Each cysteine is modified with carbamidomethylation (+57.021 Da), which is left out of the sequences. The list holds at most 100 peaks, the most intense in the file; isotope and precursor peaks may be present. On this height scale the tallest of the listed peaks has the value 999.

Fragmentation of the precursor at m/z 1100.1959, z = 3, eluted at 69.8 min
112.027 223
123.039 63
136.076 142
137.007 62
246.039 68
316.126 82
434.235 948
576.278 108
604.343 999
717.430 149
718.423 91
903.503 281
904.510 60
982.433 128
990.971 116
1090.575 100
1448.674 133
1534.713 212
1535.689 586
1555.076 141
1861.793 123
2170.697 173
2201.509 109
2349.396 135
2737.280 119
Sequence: VYQNAYNEIAALSGGNVSNDEADWIGISATR (uncertain, 60%)
Measured neutral mass: 3297.566 Da
What each peak is: imm(Y) (136.08), int(SGGN) (316.13), y4 (434.24), b5 (576.28), y6 (604.34), y7 (717.43), y8 (903.50), y8 isotope (904.51), b8 (982.43), y14 (1534.71)

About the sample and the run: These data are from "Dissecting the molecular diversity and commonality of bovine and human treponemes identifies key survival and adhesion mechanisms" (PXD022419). Sample details: organism: Treponema pedis; material: cell pellet. Protein cleavage by trypsin. Note that the instrument was Q Exactive.